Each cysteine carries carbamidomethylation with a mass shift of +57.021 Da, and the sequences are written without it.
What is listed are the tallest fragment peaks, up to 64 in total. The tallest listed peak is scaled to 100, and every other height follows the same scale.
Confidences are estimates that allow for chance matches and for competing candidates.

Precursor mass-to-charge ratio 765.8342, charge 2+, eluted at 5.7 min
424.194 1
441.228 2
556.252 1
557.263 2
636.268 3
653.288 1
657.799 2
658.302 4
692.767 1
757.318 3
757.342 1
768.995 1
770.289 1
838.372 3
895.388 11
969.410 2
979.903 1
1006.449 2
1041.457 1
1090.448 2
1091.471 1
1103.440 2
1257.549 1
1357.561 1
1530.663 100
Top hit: SEGPHQGPGQDHER
Reliability: firm
Could also be: none
Precursor error: -4.5 ppm; Intensity explained: 86%; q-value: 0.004; Source protein: Protamine-2 (Prm2, P07978); Location: 10-23; Peptide ends: one end was not made by the enzyme
Assigned peaks: parent at 1530.66; y8 at 895.39; parent-NH3++ at 757.32; y7 at 838.37; b6 at 636.27; y12++ at 657.80; y3 at 441.23; y9-NH3 at 1006.45; b11 at 1090.45; b9++ at 424.19; y4 at 556.25; y11 at 1257.55

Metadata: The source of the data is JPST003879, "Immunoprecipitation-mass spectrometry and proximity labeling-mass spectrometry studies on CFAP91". Biological source: Mus musculus. Digest: trypsin.